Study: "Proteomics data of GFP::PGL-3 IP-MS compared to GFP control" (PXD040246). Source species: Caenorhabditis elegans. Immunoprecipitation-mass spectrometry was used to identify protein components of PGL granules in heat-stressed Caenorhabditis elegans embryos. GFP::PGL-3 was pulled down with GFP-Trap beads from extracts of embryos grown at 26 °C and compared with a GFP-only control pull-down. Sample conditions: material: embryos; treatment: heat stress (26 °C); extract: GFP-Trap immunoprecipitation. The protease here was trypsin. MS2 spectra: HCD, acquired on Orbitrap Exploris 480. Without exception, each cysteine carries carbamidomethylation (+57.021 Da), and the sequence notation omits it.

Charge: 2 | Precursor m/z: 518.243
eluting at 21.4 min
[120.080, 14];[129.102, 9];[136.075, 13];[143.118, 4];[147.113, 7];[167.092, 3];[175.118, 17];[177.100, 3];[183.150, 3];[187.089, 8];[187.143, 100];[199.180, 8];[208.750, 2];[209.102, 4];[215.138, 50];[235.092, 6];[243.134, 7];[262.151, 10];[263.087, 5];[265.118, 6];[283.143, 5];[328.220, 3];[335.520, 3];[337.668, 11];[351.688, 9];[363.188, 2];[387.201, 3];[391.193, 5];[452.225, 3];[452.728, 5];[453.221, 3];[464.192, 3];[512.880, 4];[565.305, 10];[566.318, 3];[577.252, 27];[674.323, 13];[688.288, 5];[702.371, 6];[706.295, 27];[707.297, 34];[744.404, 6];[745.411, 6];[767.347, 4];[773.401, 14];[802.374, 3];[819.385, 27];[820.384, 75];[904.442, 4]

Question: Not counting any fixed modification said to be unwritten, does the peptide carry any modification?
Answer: None to report.

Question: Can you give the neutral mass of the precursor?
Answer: 1034.471 Da, the result of (m/z minus 1.00728) times 2.

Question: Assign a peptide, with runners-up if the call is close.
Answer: MMAHLNYR (high, 90%)

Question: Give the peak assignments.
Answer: y1 175.118, y6 773.401, Y immonium 136.075, y4 565.305, y5++ 351.688, a2 235.092, y5 702.371, b2 263.087, y7++ 452.728, y7 904.442, y3 452.225, y6++ 387.201

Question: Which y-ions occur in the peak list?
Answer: y1, y3, y4, y5, y6 and y7.

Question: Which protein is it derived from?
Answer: Probable small nuclear ribonucleoprotein-associated protein B (snr-2, P91918), residues 9 to 16.

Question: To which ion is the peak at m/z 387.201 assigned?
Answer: The ion y6++ accounts for m/z 387.201: the last 6 residues (AHLNYR), charge 2+.